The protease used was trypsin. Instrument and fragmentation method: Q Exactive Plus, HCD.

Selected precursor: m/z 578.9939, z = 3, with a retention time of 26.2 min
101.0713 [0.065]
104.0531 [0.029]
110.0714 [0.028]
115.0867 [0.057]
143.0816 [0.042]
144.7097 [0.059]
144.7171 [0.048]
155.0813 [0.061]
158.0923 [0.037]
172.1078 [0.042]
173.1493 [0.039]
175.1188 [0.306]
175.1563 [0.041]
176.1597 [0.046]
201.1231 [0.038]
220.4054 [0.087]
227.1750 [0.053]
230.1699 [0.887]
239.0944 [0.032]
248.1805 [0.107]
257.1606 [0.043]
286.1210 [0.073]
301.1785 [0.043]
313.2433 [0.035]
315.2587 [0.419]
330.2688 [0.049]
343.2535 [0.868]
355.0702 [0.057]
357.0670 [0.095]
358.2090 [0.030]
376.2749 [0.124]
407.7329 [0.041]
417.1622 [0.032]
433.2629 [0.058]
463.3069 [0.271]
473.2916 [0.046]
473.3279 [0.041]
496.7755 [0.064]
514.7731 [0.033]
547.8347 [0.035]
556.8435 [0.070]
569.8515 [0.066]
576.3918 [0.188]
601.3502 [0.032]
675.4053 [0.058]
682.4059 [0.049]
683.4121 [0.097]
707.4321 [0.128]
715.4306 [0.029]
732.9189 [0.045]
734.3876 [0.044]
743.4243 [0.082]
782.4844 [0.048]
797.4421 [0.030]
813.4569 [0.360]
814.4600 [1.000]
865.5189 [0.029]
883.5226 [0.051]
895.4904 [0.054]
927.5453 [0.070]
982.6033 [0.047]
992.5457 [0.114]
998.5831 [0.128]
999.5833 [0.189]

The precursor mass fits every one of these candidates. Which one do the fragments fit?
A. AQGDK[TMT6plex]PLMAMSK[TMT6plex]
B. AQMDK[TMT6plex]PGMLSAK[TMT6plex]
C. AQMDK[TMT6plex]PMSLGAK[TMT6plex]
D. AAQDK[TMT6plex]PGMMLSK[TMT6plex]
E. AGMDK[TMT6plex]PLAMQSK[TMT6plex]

It's D: AAQDK[TMT6plex]PGMMLSK[TMT6plex].

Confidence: confident
Annotated peaks: 101.0713 [imm Q]; 104.0531 [imm M]; 115.0867 [a2]; 143.0816 [b2]; 230.1699 [tag ion]; 376.2749 [y1]; 463.3069 [y2]; 496.7755 [y7²⁺]; 514.7731 [b8²⁺]; 576.3918 [y3]; 675.4053 [y8²⁺]; 707.4321 [y4]; 715.4306 [a5]; 732.9189 [y9²⁺]; 743.4243 [b5]; 895.4904 [y6]; 992.5457 [y7]